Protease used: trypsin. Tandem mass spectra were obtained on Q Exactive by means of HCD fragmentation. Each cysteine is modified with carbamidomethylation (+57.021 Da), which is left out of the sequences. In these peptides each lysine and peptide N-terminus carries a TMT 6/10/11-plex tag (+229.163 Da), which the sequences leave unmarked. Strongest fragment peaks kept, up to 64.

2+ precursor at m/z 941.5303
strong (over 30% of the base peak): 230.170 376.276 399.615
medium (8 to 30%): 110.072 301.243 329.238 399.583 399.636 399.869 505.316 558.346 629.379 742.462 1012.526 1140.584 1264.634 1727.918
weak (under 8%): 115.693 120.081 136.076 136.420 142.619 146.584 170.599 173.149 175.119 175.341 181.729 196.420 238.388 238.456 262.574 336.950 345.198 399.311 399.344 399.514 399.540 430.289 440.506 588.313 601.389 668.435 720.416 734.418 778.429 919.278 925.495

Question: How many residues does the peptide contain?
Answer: 12 amino acid residues.

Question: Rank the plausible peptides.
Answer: VTQAIQSFCLEK - near certain, 99%

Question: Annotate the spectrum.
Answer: imm(F) = 120.081, whole tag = 230.170, a1 = 301.243, b1 = 329.238, y1 = 376.276, b2 = 430.289, y2 = 505.316, b3 = 558.346, b4 = 629.379, b5 = 742.462, y4 = 778.429, y5 = 925.495, y6 = 1012.526, y7 = 1140.584, b9 = 1264.634